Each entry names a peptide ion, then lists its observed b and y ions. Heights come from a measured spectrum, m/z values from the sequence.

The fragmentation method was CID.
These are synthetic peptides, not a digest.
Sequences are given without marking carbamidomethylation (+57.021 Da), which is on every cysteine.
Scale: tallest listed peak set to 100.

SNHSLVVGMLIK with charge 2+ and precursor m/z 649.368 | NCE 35
202.08 = 0.8 "b2"
260.20 = 4.2 "y2"
339.14 = 12.1 "b3"
369.20 = 0.1 "b7²⁺"
373.28 = 4.5 "y3"
380.24 = 2.1 "y7²⁺"
426.17 = 8.0 "b4"
463.23 = 4.9 "b9²⁺"
480.30 = 0.4 "y9²⁺"
504.32 = 8.1 "y4"
539.26 = 34.4 "b5"
548.83 = 100.0 "y10²⁺"
561.34 = 27.3 "y5"
576.32 = 2.2 "b11²⁺"
638.33 = 14.2 "b6"
660.41 = 19.9 "y6"
737.39 = 14.3 "b7"
759.48 = 31.3 "y7"
794.42 = 4.7 "b8"
872.56 = 27.4 "y8"
925.46 = 7.2 "b9"
959.60 = 50.9 "y9"
1038.54 = 10.1 "b10"
1096.65 = 8.4 "y10"
1151.62 = 7.9 "b11"

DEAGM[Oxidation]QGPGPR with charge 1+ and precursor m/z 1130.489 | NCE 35
373.14 = 1.1 "b4"
426.25 = 1.6 "y4"
483.27 = 0.9 "y5"
611.33 = 9.0 "y6"
648.23 = 1.5 "b6"
758.36 = 2.3 "y7"
886.42 = 40.0 "y9"
956.38 = 1.8 "b10"
1015.46 = 100.0 "y10"

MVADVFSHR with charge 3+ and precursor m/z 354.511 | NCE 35
156.59 = 0.3 "y2²⁺"
175.12 = 1.6 "y1"
200.11 = 0.9 "y3²⁺"
231.12 = 11.0 "b2"
273.64 = 1.7 "y4²⁺"
302.15 = 0.6 "b3"
312.18 = 1.6 "y2"
323.18 = 7.3 "y5²⁺"
380.69 = 3.1 "y6²⁺"
399.21 = 5.5 "y3"
416.21 = 100.0 "y7²⁺"
444.21 = 0.5 "b8²⁺"
465.74 = 36.9 "y8²⁺"
516.25 = 2.3 "b5"
546.28 = 3.1 "y4"
645.35 = 0.6 "y5"
663.32 = 0.3 "b6"
760.37 = 0.2 "y6"
831.41 = 0.1 "y7"

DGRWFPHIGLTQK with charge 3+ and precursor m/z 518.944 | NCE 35
147.11 = 0.7 "y1"
165.08 = 0.1 "b3²⁺"
173.06 = 2.2 "b2"
245.16 = 0.4 "y4²⁺"
258.12 = 2.0 "b4²⁺"
275.17 = 2.8 "y2"
329.16 = 1.9 "b3"
330.21 = 2.3 "y6²⁺"
331.66 = 0.8 "b5²⁺"
376.22 = 4.3 "y3"
380.18 = 9.7 "b6²⁺"
398.74 = 3.6 "y7²⁺"
447.26 = 16.9 "y8²⁺"
448.71 = 100.0 "b7²⁺"
489.30 = 5.2 "y4"
505.25 = 35.1 "b8²⁺"
533.76 = 11.5 "b9²⁺"
546.32 = 56.8 "y5"
590.31 = 12.2 "b10²⁺"
613.84 = 2.7 "y10²⁺"
640.83 = 22.4 "b11²⁺"
659.41 = 51.1 "y6"
662.30 = 22.7 "b5"
691.89 = 1.5 "y11²⁺"
704.86 = 28.2 "b12²⁺"
720.40 = 0.9 "y12²⁺"
759.36 = 2.8 "b6"
796.47 = 6.6 "y7"
893.52 = 1.6 "y8"
896.42 = 9.9 "b7"
1009.50 = 2.0 "b8"
1066.52 = 0.5 "b9"
1179.61 = 0.2 "b10"

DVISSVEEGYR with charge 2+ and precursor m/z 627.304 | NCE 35
175.12 = 0.1 "y1"
215.10 = 16.9 "b2"
328.19 = 23.4 "b3"
338.18 = 11.2 "y2"
376.68 = 0.2 "y6²⁺"
395.20 = 22.4 "y3"
415.22 = 13.1 "b4"
420.20 = 0.5 "y7²⁺"
463.71 = 1.3 "y8²⁺"
502.25 = 10.0 "b5"
520.26 = 89.8 "y9²⁺"
524.25 = 21.6 "y4"
569.79 = 1.5 "y10²⁺"
601.32 = 16.0 "b6"
653.29 = 64.3 "y5"
730.36 = 12.1 "b7"
752.36 = 31.5 "y6"
839.39 = 41.7 "y7"
859.40 = 13.5 "b8"
916.43 = 9.0 "b9"
926.42 = 100.0 "y8"
1039.51 = 29.8 "y9"
1079.49 = 11.5 "b10"

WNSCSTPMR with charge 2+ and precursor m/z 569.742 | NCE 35
175.12 = 16.3 "y1"
296.15 = 3.8 "y5²⁺"
301.13 = 27.1 "b2"
306.16 = 4.0 "y2"
376.16 = 4.5 "y6²⁺"
388.16 = 9.1 "b3"
403.21 = 42.9 "y3"
419.68 = 14.8 "y7²⁺"
476.70 = 15.9 "y8²⁺"
504.26 = 22.0 "y4"
548.19 = 93.4 "b4"
591.29 = 16.7 "y5"
635.22 = 7.4 "b5"
736.27 = 8.3 "b6"
751.32 = 24.7 "y6"
833.32 = 2.1 "b7"
838.35 = 100.0 "y7"
952.40 = 16.2 "y8"
964.37 = 7.2 "b8"

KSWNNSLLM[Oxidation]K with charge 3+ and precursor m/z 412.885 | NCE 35
147.11 = 4.0 "y1"
204.12 = 1.9 "y3²⁺"
216.13 = 1.3 "b2"
258.63 = 1.8 "b4²⁺"
260.66 = 6.0 "y4²⁺"
294.15 = 4.6 "y2"
304.18 = 3.2 "y5²⁺"
315.65 = 6.3 "b5²⁺"
359.17 = 24.6 "b6²⁺"
361.20 = 3.5 "y6²⁺"
407.23 = 100.0 "y3"
418.22 = 0.7 "y7²⁺"
472.25 = 3.2 "b8²⁺"
511.26 = 8.6 "y8²⁺"
516.26 = 2.5 "b4"
520.32 = 31.8 "y4"
545.77 = 15.2 "b9²⁺"
554.78 = 6.0 "y9²⁺"
607.35 = 8.2 "y5"
630.30 = 4.5 "b5"
717.33 = 6.8 "b6"
721.39 = 0.5 "y6"
830.42 = 0.8 "b7"
835.43 = 0.1 "y7"
943.50 = 0.1 "b8"

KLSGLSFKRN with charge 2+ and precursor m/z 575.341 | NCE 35
242.19 = 10.3 "b2"
250.17 = 0.4 "b5²⁺"
289.16 = 6.9 "y2"
326.18 = 2.6 "y5²⁺"
329.22 = 4.5 "b3"
382.72 = 3.6 "y6²⁺"
386.24 = 36.6 "b4"
411.24 = 7.5 "y7²⁺"
417.26 = 9.8 "y3"
431.26 = 0.2 "b8²⁺"
454.75 = 73.9 "y8²⁺"
499.32 = 36.5 "b5"
509.31 = 82.9 "b9²⁺"
511.29 = 100.0 "y9²⁺"
564.33 = 15.9 "y4"
586.36 = 5.7 "b6"
651.36 = 55.1 "y5"
733.42 = 18.4 "b7"
764.44 = 34.9 "y6"
821.46 = 26.0 "y7"
861.52 = 10.8 "b8"
908.49 = 97.5 "y8"
1017.62 = 5.8 "b9"
1021.58 = 33.8 "y9"

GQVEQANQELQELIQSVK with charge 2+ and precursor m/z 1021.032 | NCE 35
333.21 = 23.3 "y3"
414.20 = 6.0 "b4"
461.27 = 48.6 "y4"
542.26 = 9.4 "b5"
574.36 = 62.8 "y5"
593.84 = 0.8 "y10²⁺"
613.29 = 17.0 "b6"
657.87 = 1.2 "y11²⁺"
687.44 = 43.3 "y6"
714.89 = 2.8 "y12²⁺"
727.34 = 14.4 "b7"
814.44 = 18.6 "y14²⁺"
816.48 = 72.4 "y7"
855.40 = 39.6 "b8"
878.96 = 28.1 "y15²⁺"
928.49 = 19.3 "y16²⁺"
944.54 = 70.9 "y8"
984.44 = 37.5 "b9"
992.52 = 3.0 "y17²⁺"
1057.63 = 80.1 "y9"
1097.52 = 31.9 "b10"
1186.67 = 93.8 "y10"
1225.58 = 29.1 "b11"
1314.73 = 59.4 "y11"
1354.62 = 43.3 "b12"
1428.77 = 100.0 "y12"
1467.71 = 48.2 "b13"
1499.81 = 55.8 "y13"
1580.79 = 58.4 "b14"
1627.86 = 19.4 "y14"
1708.85 = 43.7 "b15"
1756.91 = 9.9 "y15"
1795.88 = 7.9 "b16"
1894.95 = 2.8 "b17"

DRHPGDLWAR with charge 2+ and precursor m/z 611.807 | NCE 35
175.12 = 1.2 "y1"
246.16 = 0.5 "y2"
272.14 = 6.5 "b2"
282.14 = 0.3 "b5²⁺"
339.65 = 0.7 "b6²⁺"
359.19 = 0.4 "y6²⁺"
396.19 = 0.6 "b7²⁺"
409.19 = 2.8 "b3"
432.24 = 0.9 "y3"
476.24 = 2.3 "y8²⁺"
489.23 = 1.5 "b8²⁺"
506.25 = 0.6 "b4"
524.75 = 2.1 "b9²⁺"
545.32 = 76.8 "y4"
554.29 = 100.0 "y9²⁺"
563.27 = 9.6 "b5"
660.35 = 2.9 "y5"
678.30 = 53.5 "b6"
717.37 = 1.6 "y6"
791.38 = 1.6 "b7"
814.42 = 13.8 "y7"
951.48 = 18.3 "y8"
977.46 = 1.7 "b8"
1048.50 = 4.7 "b9"
1107.58 = 0.1 "y9"

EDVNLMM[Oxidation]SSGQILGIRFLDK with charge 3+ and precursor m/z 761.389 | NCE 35
245.08 = 0.9 "b2"
262.14 = 0.3 "y2"
339.70 = 0.4 "y5²⁺"
344.15 = 0.9 "b3"
375.22 = 0.5 "y3"
396.24 = 0.5 "y6²⁺"
424.75 = 3.4 "y7²⁺"
458.19 = 1.4 "b4"
481.30 = 2.6 "y8²⁺"
522.29 = 0.8 "y4"
537.84 = 1.5 "y9²⁺"
571.27 = 5.0 "b5"
601.87 = 1.8 "y10²⁺"
630.38 = 6.1 "y11²⁺"
673.89 = 5.6 "y12²⁺"
678.39 = 3.8 "y5"
702.31 = 3.3 "b6"
717.41 = 18.4 "y13²⁺"
790.93 = 54.8 "y14²⁺"
791.48 = 54.8 "y6"
848.50 = 3.9 "y7"
849.35 = 2.1 "b7"
856.45 = 100.0 "y15²⁺"
880.94 = 0.9 "b16²⁺"
912.99 = 26.9 "y16²⁺"
936.38 = 1.3 "b8"
954.47 = 2.2 "b17²⁺"
961.58 = 4.1 "y8"
970.01 = 32.3 "y17²⁺"
1011.01 = 4.6 "b18²⁺"
1019.54 = 9.0 "y18²⁺"
1068.53 = 2.1 "b19²⁺"
1074.67 = 0.3 "y9"
1080.43 = 1.0 "b10"
1202.73 = 0.1 "y10"
1208.49 = 0.5 "b11"
1259.75 = 0.1 "y11"
1321.58 = 0.1 "b12"
1346.78 = 0.3 "y12"
1434.66 = 0.4 "b13"
1491.68 = 0.1 "b14"
1604.77 = 0.1 "b15"
1760.87 = 0.1 "b16"
1907.94 = 0.1 "b17"

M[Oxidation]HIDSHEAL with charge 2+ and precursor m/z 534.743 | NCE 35
203.14 = 2.0 "y2"
235.12 = 0.1 "y4²⁺"
257.11 = 0.3 "b4²⁺"
285.10 = 9.9 "b2"
332.18 = 1.2 "y3"
336.15 = 0.1 "y6²⁺"
369.16 = 7.3 "b6²⁺"
392.70 = 0.2 "y7²⁺"
398.19 = 8.0 "b3"
433.68 = 60.4 "b7²⁺"
461.22 = 1.6 "y8²⁺"
469.20 = 100.0 "b8²⁺"
469.24 = 100.0 "y4"
513.21 = 11.4 "b4"
556.27 = 7.2 "y5"
600.24 = 1.3 "b5"
671.30 = 9.0 "y6"
737.30 = 6.5 "b6"
784.38 = 12.8 "y7"
866.35 = 4.1 "b7"
921.44 = 1.0 "y8"
937.38 = 1.6 "b8"

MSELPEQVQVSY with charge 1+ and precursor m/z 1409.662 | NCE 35
461.21 = 1.4 "b4"
496.24 = 0.9 "y4"
558.26 = 1.3 "b5"
595.31 = 0.9 "y5"
687.30 = 1.4 "b6"
723.37 = 3.0 "y6"
815.36 = 7.4 "b7"
852.41 = 0.6 "y7"
914.43 = 32.9 "b8"
949.46 = 52.9 "y8"
1042.49 = 21.7 "b9"
1062.55 = 12.9 "y9"
1141.56 = 100.0 "b10"
1191.59 = 2.4 "y10"
1228.59 = 34.0 "b11"
1278.62 = 0.8 "y11"